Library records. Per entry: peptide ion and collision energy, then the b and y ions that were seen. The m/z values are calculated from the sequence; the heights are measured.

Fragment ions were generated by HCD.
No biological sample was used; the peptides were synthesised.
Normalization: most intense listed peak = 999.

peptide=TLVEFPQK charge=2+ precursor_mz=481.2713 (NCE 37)
147.113	36	y1
215.139	308	b2
275.171	88	y2
314.207	13	b3
372.224	999	y3
443.250	8	b4
519.293	289	y4
648.335	104	y5
747.404	222	y6
860.488	10	y7

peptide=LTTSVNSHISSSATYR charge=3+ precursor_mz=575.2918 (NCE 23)
175.119	2	y1
215.139	195	b2
316.187	2	b3
338.182	2	y2
403.219	7	b4
420.714	4	b8++
439.230	5	y3
442.727	1	y8++
477.256	4	b9++
510.267	7	y4
511.257	7	y9++
520.772	3	b10++
554.773	11	y10++
564.288	3	b11++
597.299	11	y5
611.794	71	y11++
661.328	75	y12++
684.331	17	y6
704.844	190	y13++
755.368	999	y14++
771.363	53	y7
805.892	250	y15++
840.421	3	b8
884.447	14	y8
1021.506	5	y9
1108.538	3	y10
1222.581	2	y11

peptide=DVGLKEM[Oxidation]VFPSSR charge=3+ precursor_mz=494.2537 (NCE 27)
175.119	18	y1
215.103	154	b2
223.622	81	y4++
262.151	7	y2
272.124	29	b3
297.156	27	y5++
349.183	35	y3
385.208	11	b4
395.194	44	b7++
444.728	10	b8++
446.236	798	y4
513.303	2	b5
548.776	142	y9++
566.789	9	b10++
593.304	153	y5
605.318	43	y10++
633.829	999	y11++
642.346	15	b6
692.373	48	y6
789.381	106	b7
839.408	37	y7
888.450	183	b8
968.451	67	y8
1035.518	3	b9
1096.546	7	y9

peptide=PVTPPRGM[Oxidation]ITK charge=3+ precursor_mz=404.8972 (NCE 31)
147.113	466	y1
197.128	628	b2
248.160	364	y2
298.176	192	b3
353.206	90	b7++
361.245	18	y3
409.731	95	y7++
458.258	999	y8++
492.282	44	b5
508.781	752	y9++
558.316	178	y10++
565.301	42	y5
705.404	179	b7
721.403	16	y6
818.455	254	y7
915.508	338	y8

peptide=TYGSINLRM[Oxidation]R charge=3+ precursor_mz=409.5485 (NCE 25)
175.119	26	y1
265.118	48	b2
296.173	2	y4++
322.140	3	b3
353.195	6	y5++
409.737	142	y6++
453.246	41	b8++
453.253	41	y7++
481.764	999	y8++
563.295	192	y9++

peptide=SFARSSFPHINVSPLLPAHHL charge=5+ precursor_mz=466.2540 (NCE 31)
132.102	49	y1
235.108	74	b2
269.161	465	y2
287.658	590	y5++
344.200	15	y6++
392.193	67	b7++
406.220	217	y3
415.544	106	b11+++
440.719	48	b8++
449.269	19	y8++
462.246	86	b4
477.257	152	y4
477.577	52	b13+++
509.249	343	b9++
509.928	18	b14+++
549.278	60	b5
565.791	231	b10++
574.310	923	y5
622.812	999	b11++
636.310	18	b6
672.346	721	b12++
687.394	73	y6
715.862	488	b13++
764.389	34	b14++
783.378	164	b7
820.931	17	b15++
880.431	14	b8
1017.490	58	b9
1130.574	14	b10

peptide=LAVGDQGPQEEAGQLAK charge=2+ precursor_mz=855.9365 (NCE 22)
147.113	68	y1
185.128	92	b2
218.150	103	y2
284.197	54	b3
331.234	118	y3
341.218	39	b4
456.245	128	b5
459.293	22	y4
516.314	107	y5
535.777	18	y10++
564.288	18	y11++
584.304	161	b6
587.351	104	y6
628.318	111	y12++
641.325	94	b7
685.831	41	y13++
714.342	370	y14++
716.394	110	y7
763.876	999	y15++
799.394	91	y16++
845.436	69	y8
866.437	30	b9
973.495	17	y9
995.479	45	b10
1070.548	275	y10
1124.522	54	b11
1127.569	561	y11
1195.559	56	b12
1252.580	11	b13
1255.628	137	y12
1370.655	66	y13
1380.639	61	b14
1427.676	159	y14
1493.723	56	b15
1526.745	25	y15
1564.760	51	b16

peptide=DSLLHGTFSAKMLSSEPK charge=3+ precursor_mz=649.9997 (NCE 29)
147.113	400	y1
187.108	118	y3++
203.066	104	b2
244.166	999	y2
312.161	24	b6++
316.150	229	b3
396.202	26	y7++
429.234	41	b4
460.240	152	y4
460.250	152	y8++
539.284	81	y10++
547.272	276	y5
566.293	143	b5
579.301	42	b11++
612.818	32	y11++
623.315	81	b6
644.821	108	b12++
660.356	323	y6
663.342	46	y12++
691.853	390	y13++
701.363	105	b13++
724.362	65	b7
760.382	765	y14++
791.397	423	y7
816.924	202	y15++
852.917	132	b16++
871.431	84	b8
873.466	74	y16++
919.492	110	y8
958.463	63	b9
1029.500	182	b10
1077.561	40	y10

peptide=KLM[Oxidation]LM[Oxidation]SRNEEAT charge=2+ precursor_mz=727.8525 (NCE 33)
120.066	348	y1
191.103	257	y2
242.186	544	b2
320.145	64	y3
389.222	322	b3
446.741	42	b7++
449.188	30	y4
502.306	157	b4
503.762	84	b8++
568.284	296	b9++
632.805	999	b10++
649.341	52	b5
668.323	799	b11++
719.332	532	y6
806.364	605	y7
953.399	377	y8
1066.483	405	y9
1213.519	293	y10
1264.602	34	b10
1326.603	121	y11

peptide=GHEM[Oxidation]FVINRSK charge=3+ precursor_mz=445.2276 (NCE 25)
147.113	28	y1
195.088	225	b2
234.145	18	y2
236.086	17	b4++
252.648	23	y4++
309.190	175	y5++
309.621	44	b5++
324.130	45	b3
358.724	41	y6++
359.155	80	b6++
390.246	31	y3
415.697	3	b7++
432.259	26	y7++
471.166	188	b4
504.289	529	y4
505.776	39	y8++
550.769	23	b9++
570.298	250	y9++
594.285	24	b10++
617.373	999	y5
618.234	519	b5
716.441	75	y6
717.302	166	b6
830.387	8	b7
863.510	25	y7

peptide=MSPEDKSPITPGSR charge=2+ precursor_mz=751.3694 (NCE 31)
175.119	36	y1
219.080	46	b2
316.133	7	b3
319.172	7	y3
416.225	265	y4
445.175	23	b4
471.772	30	y9++
517.273	93	y5
529.285	51	y10++
560.202	47	b5
593.807	25	y11++
630.357	26	y6
642.333	999	y12++
685.849	154	y13++
688.297	41	b6
727.410	740	y7
775.329	134	b7
814.442	552	y8
942.537	177	y9
985.466	15	b9
1057.564	161	y10
1086.514	31	b10
1186.606	65	y11
1283.659	96	y12
1370.691	12	y13

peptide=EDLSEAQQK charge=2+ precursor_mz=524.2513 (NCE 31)
147.113	319	y1
245.077	436	b2
275.171	174	y2
345.674	52	y6++
358.161	46	b3
402.217	69	y7++
403.230	51	y3
474.267	488	y4
603.310	409	y5
690.342	999	y6
803.426	285	y7
918.453	101	y8